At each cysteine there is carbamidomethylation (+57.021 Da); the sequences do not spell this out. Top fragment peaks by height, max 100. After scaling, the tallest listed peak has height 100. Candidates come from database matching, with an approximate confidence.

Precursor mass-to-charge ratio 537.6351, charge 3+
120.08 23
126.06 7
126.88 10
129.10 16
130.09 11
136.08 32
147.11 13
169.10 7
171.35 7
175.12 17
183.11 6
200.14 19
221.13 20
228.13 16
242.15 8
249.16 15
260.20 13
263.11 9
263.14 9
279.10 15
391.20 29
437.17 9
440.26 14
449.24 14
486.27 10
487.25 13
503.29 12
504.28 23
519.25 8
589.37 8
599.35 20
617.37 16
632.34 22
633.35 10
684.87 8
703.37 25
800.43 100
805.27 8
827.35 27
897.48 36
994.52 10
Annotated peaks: 175.12 y1; 503.29 y4; 632.34 y5; 703.37 y6; 800.43 y7; 897.48 y8; 449.24 y8^2+; 228.13 b2; 391.20 b3; 504.28 b4; 617.37 b5; 486.27 b4-18; 487.25 b4-17; 599.35 b5-18; 200.14 a2; 589.37 a5; 169.10 internal PA; 242.15 internal QL; 263.14 internal VY; 136.08 Imm-Y
Sequences that fit:
  QVYILPPPAEQLSR: 0.99
PTMs: none
Molecular formula: C74H119N19O21
Calculated mass: 1609.8828 Da
Mass error: +0.4 ppm
Share of listed intensity explained: 63%
Backbone bonds with an ion: 10 of 13
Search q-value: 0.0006
Specificity: one end was not made by the enzyme

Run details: The sample derives from Arabidopsis thaliana. The study identifies proteins that associate with MPK4 in Arabidopsis guard cells by anti-FLAG affinity purification followed by mass spectrometry. A bait-line immunoprecipitate is compared with a wild-type control immunoprecipitate from guard-cell-enriched epidermal peels. Candidate interactors were then tested by yeast two-hybrid. Sample conditions: treatment: bait: anti-FLAG immunoprecipitation; extract: anti-FLAG immunoprecipitate. The sample was digested using trypsin. Instrument used: Q Exactive. Fragmentation used: HCD.